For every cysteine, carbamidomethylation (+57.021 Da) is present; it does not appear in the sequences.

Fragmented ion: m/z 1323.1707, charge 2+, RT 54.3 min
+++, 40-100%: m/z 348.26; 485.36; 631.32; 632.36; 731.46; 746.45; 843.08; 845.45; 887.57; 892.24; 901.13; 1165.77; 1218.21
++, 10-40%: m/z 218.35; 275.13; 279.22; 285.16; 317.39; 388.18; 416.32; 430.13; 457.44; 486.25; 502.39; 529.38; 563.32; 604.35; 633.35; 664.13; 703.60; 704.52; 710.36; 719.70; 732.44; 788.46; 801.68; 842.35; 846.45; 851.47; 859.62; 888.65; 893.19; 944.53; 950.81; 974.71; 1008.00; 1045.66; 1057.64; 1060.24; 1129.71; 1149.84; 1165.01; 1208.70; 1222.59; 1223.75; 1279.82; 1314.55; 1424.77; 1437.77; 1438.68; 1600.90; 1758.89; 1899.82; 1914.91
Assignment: PIHHFVGVSTFSQYTVVDENAVAK (0.99)
Elemental formula: C121H181N31O36
Matched intensity: 69%
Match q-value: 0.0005
Protein: Alcohol dehydrogenase 1C (ADH1C, P00326)
Species: Homo sapiens
Neutral mass: 2644.327 Da
Residues whose order the peaks leave open: P1-I2, T10-F11, S12-Q13, A23-K24
Interpreted peaks:
ion	m/z
y2	218.35
y3	317.39
b3	348.26
y4	388.18
b4	485.36
b4 isotope	486.25
y5	502.39
a5	604.35
y6	631.32
b5	632.36
b5 isotope	633.35
b13^2	719.70
b6	731.46
b6 isotope	732.44
y7	746.45
b7	788.46
y8	845.45
y8 isotope	846.45
b15^2	851.47
a8	859.62
b8	887.57
b8 isotope	888.65
b16^2	901.13
y9	944.53
b17^2	950.81
b9	974.71
b18^2 or y19^2	1008.00
y10	1045.66
b10-H2O	1057.64
b20^2	1129.71
y21^2	1149.84
y11	1208.70
y22^2	1218.21
b11	1222.59
b11 isotope	1223.75
b13	1437.77
b13 isotope	1438.68
b14	1600.90
y16	1758.89
y18	1914.91

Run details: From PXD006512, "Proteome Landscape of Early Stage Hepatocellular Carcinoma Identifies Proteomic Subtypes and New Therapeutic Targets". The sample derives from Homo sapiens. Tissue lysed in T-PER, FASP tryptic digestion, high-pH reversed-phase tip fractionation into 6 fractions; nanoLC (C18, 78 min gradient) on Orbitrap Fusion, label-free DDA with HCD and ion-trap MS2. Digest: trypsin. MS2 spectra: HCD, acquired on Orbitrap Fusion. Fragment tolerance: 0.5 m/z.